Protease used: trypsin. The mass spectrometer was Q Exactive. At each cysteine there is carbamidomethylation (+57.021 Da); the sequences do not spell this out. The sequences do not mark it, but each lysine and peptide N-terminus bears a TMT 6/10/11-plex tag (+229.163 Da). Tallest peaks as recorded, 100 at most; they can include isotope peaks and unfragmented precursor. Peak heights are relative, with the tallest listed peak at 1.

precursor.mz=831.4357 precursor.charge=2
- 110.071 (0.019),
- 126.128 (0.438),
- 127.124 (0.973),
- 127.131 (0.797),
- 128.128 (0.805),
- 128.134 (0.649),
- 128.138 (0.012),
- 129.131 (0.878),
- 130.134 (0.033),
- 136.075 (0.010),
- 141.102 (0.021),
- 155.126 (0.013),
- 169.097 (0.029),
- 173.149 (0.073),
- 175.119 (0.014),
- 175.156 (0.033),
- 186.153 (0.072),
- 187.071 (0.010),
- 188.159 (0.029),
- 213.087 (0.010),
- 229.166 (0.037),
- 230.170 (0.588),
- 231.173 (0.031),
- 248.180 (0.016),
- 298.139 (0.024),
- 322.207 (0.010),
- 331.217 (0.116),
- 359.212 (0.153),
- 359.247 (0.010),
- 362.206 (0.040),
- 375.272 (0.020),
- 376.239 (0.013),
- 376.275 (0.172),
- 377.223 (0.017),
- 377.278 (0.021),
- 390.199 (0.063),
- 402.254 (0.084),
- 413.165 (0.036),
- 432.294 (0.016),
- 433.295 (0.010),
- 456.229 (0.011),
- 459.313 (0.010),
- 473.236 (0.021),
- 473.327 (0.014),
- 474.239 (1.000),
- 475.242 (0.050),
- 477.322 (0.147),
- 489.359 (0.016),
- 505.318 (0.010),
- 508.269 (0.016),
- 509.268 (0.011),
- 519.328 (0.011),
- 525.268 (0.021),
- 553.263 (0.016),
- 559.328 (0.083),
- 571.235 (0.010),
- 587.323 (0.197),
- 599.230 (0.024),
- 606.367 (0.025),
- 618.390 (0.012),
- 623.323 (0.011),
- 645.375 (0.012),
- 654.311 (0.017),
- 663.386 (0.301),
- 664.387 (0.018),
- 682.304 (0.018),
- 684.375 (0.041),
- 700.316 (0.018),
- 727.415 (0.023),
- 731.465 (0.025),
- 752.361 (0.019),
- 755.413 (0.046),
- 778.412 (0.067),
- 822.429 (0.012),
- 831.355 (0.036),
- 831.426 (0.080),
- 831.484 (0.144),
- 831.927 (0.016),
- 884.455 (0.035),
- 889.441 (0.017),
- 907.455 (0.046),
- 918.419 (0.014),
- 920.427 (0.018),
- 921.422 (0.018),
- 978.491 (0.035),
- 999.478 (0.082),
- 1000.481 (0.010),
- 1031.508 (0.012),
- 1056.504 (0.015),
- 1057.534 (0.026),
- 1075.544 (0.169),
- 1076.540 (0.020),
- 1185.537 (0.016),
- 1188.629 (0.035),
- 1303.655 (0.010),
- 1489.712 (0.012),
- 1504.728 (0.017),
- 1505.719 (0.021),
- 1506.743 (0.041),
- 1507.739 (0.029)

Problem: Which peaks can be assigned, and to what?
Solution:
  126.128 reporter
  127.124 reporter
  127.131 reporter
  128.128 reporter
  128.134 reporter
  128.138 reporter
  129.131 reporter
  130.134 reporter
  141.102 internal PA-CO
  169.097 internal PA
  187.071 internal GE
  230.170 cleaved tag
  231.173 cleaved tag 13C
  298.139 internal PAE
  331.217 a1
  359.212 b1
  359.247 y1-NH3
  376.275 y1
  377.278 y1 13C
  413.165 internal PAEN[+0.9840]
  456.229 b2-H2O
  459.313 y2-H2O
  474.239 b2
  475.242 b2 13C
  477.322 y2
  559.328 a3
  587.323 b3
  599.230 internal PAEN[+0.9840]GE
  606.367 y3
  645.375 y4-H2O
  663.386 y4
  664.387 y4 13C
  684.375 b4
  727.415 a5
  755.413 b5
  778.412 y5
  822.429 p-H2O++
  884.455 b6
  889.441 y6-H2O
  907.455 y6
  978.491 y7
  999.478 b7
  1000.481 b7 13C
  1056.504 b8
  1057.534 y8-H2O
  1075.544 y8
  1076.540 y8 13C
  1185.537 b9
  1188.629 y9
  1303.655 y10

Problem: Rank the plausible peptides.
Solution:
  EDLPAEN[+0.9840]GETK 99%

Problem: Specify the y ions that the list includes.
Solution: y1, y2, y3, y4, y5, y6, y7, y8, y9 and y10.

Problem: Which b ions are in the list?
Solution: b1, b2, b3, b4, b5, b6, b7, b8 and b9.

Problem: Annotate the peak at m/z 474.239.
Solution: Identity of m/z 474.239: b2 - the first 2 residues (ED), charge 1+.

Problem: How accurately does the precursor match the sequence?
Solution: Theoretical m/z = 831.4353, thus error = +0.4 ppm.